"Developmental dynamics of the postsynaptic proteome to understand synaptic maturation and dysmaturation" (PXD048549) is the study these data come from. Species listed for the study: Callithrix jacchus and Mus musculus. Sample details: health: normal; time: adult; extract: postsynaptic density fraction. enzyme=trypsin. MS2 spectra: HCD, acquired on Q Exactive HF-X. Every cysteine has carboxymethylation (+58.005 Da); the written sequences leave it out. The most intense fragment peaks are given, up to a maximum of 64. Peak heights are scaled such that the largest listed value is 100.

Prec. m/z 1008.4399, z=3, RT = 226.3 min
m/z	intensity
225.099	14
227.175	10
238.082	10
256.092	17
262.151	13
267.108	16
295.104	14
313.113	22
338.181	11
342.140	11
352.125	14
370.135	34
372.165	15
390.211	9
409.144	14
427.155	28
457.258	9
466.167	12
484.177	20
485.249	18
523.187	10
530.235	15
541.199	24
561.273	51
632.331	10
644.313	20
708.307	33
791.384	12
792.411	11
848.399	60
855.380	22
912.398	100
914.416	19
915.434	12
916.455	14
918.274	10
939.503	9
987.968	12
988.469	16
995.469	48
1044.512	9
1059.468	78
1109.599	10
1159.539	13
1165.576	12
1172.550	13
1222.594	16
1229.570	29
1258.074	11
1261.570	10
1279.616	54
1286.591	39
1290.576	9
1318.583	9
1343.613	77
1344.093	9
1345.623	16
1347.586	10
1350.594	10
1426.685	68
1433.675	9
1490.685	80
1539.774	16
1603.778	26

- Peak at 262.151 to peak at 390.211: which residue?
  The spacing of 128.060 matches glutamine (Q), whose residue mass is 128.059.

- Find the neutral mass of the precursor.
  Multiplying (m/z − 1.00728) by 3 gives a neutral mass of 3022.298 Da.

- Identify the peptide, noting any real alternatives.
  EGSGGGGGM[+15.9949]DDIFSHIFGGGLFGFM[+15.9949]GNQSR (99%)

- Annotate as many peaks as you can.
  262.151 = y2, 390.211 = y3, 561.273 = y5, 708.307 = y6, 855.380 = y7, 912.398 = y8, 1059.468 = y9, 530.235 = y9 2+, 1172.550 = y10, 1229.570 = y11, 1286.591 = y12, 1343.613 = y13, 1490.685 = y14, 1603.778 = y15, 987.968 = y18 2+, 1044.512 = y19 2+, 1159.539 = y21 2+, 1261.570 = y23 2+, 1318.583 = y25 2+, 644.313 = y6-CH4SO, 791.384 = y7-CH4SO, 848.399 = y8-CH4SO, 995.469 = y9-CH4SO, 1165.576 = y11-CH4SO, 1222.594 = y12-CH4SO, 1279.616 = y13-CH4SO, 1426.685 = y14-CH4SO, 1539.774 = y15-CH4SO, 256.092 = b3-H2O, 313.113 = b4-H2O, 370.135 = b5-H2O, 427.155 = b6-H2O, 484.177 = b7-H2O, 541.199 = b8-H2O, 918.274 = b11-H2O, 225.099 = int SH, 338.181 = int SHI, 372.165 = int FSH, 485.249 = int IFSH, 988.469 = y18 2+ iso1